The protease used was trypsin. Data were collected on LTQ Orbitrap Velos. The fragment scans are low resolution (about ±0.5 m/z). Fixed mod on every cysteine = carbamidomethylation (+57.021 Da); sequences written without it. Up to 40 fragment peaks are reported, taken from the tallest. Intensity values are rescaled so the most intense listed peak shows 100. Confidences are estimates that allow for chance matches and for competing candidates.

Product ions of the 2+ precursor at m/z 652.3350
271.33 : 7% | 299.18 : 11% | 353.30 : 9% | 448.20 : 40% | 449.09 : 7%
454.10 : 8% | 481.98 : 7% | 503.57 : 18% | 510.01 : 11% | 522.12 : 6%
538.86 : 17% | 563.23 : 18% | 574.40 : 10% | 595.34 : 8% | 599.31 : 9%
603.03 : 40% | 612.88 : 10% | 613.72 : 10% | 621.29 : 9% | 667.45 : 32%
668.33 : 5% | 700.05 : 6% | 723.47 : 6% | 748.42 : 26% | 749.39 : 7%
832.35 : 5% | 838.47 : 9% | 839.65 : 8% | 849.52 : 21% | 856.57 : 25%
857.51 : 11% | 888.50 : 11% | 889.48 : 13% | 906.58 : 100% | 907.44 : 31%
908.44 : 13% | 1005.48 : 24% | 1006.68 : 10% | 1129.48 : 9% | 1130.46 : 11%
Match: VGAAVGTGKDTGDR
Certainty: firm, 99%
Formula: C52H90N18O21
Monoisotopic mass: 1302.6528 Da
Precursor error: +2.0 ppm
Share of listed intensity explained: 79%
Bond coverage: 10 of 13
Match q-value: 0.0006
Peaks accounted for:
271.33  a4
299.18  b4
448.20  y4
449.09  y4 13C
454.10  y9^2
503.57  y10^2
538.86  y11^2
563.23  y5
574.40  y12^2
595.34  b8-H2O
603.03  y13^2
723.47  b9-H2O
748.42  y7
749.39  y7 13C
832.35  y8-NH3
838.47  b10-H2O
849.52  y8
856.57  b10
857.51  b10 13C
888.50  y9-H2O
889.48  y9-NH3
906.58  y9
907.44  y9 13C
1005.48  y10
1006.68  y10 13C
1129.48  b13
1130.46  y12-NH3